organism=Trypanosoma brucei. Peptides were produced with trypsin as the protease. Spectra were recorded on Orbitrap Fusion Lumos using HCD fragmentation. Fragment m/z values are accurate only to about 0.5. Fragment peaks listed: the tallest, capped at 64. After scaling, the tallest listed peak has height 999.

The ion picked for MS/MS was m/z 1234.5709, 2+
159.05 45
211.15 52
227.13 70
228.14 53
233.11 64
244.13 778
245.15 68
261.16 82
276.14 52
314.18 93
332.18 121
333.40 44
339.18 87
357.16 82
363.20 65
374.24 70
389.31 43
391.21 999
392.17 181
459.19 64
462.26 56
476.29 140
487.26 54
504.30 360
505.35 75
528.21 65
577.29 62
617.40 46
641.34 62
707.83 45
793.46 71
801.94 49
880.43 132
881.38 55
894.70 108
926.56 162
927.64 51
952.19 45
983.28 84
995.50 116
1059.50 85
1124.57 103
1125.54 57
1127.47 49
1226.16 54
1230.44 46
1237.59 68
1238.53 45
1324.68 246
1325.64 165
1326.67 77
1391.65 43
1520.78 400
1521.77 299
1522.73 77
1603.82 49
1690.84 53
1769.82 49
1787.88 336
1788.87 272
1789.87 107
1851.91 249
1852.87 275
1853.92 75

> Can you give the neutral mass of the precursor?
2467.127 Da, i.e. (m/z − 1.00728) × 2.

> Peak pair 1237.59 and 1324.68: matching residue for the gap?
For a gap of 87.09, the match is serine (S), with residue mass 87.03.

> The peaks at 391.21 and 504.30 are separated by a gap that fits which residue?
The gap is 113.09, which matches leucine or isoleucine (L/I), residue mass 113.08.

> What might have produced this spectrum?
DQFILPSM(+15.99)PVSLEDSSEDWEK (confident, 99%)

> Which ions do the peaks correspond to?
| m/z | ion |
|---|---|
| 159.05 | imm. W |
| 227.13 | b2-NH3 |
| 244.13 | b2 |
| 276.14 | y2 |
| 363.20 | a3 |
| 374.24 | b3-NH3 |
| 391.21 | b3 |
| 392.17 | b3 13C |
| 462.26 | y3 |
| 476.29 | a4 |
| 487.26 | b4-NH3 |
| 504.30 | b4 |
| 505.35 | b4 13C |
| 577.29 | y4 |
| 617.40 | b5 |
| 793.46 | y6 |
| 880.43 | y7 |
| 881.38 | y7 13C |
| 926.56 | y16++ |
| 983.28 | y17++ |
| 995.50 | y8 |
| 1124.57 | y9 |
| 1125.54 | y9 13C |
| 1237.59 | y10 |
| 1238.53 | y10 13C |
| 1324.68 | y11 |
| 1325.64 | y11 13C |
| 1520.78 | y13 |
| 1521.77 | y13 13C |
| 1851.91 | y16 |
| 1852.87 | y16 13C |

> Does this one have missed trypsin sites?
It has none.

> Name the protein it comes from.
Uncharacterized protein (Tb04.2H8.690, Q583Y4), residues 112 to 132.